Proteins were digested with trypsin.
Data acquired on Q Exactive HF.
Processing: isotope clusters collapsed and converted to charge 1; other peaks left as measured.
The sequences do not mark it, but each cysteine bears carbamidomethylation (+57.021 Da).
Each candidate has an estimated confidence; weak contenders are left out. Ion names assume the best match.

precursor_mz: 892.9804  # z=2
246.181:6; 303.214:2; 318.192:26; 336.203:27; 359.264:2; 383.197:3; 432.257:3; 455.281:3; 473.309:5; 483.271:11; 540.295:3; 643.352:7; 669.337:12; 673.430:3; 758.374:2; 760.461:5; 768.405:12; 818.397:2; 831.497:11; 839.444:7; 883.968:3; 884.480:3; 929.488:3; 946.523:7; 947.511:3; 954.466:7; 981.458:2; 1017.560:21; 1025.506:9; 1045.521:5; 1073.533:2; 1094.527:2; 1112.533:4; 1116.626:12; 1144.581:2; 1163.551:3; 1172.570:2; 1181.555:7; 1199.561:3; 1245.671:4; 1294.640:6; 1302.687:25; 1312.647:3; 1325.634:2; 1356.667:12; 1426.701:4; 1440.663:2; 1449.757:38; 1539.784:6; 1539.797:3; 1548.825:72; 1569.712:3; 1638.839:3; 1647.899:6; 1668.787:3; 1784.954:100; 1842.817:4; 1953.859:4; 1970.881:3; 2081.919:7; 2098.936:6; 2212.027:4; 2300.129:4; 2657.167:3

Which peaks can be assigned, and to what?
246.18 = y2; 359.26 = y3; 473.31 = y4; 673.43 = y6; 760.46 = y7; 831.50 = y8; 946.52 = y9; 1017.56 = y10; 1116.63 = y11; 1245.67 = y12; 1302.69 = y13; 1449.76 = y14; 1548.83 = y15; 1647.90 = y16; 336.20 = b3; 483.27 = b4; 540.30 = b5; 669.34 = b6; 768.41 = b7; 839.44 = b8; 954.47 = b9; 1025.51 = b10; 1112.53 = b11; 1199.56 = b12; 1312.65 = b13; 1426.70 = b14; 1539.78 = b15; 1638.84 = b16; 929.49 = y9-NH3; 318.19 = b3-H2O; 1094.53 = b11-H2O; 1181.56 = b12-H2O; 1294.64 = b13-H2O; 455.28 = a4; 883.97 = precursor-H2O++; 884.48 = precursor-NH3++; 1784.95 = precursor

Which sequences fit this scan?
HVVFGEVADASSLNIVK
Reliability: 99%
Next best: n/a

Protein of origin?
Peptidyl-prolyl cis-trans isomerase (BJF96_g9547, A0A2J8BQY5), residues 140 to 156.

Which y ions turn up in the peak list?
y2, y3, y4, y6, y7, y8, y9, y10, y11, y12, y13, y14, y15 and y16.

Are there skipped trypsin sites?
Zero.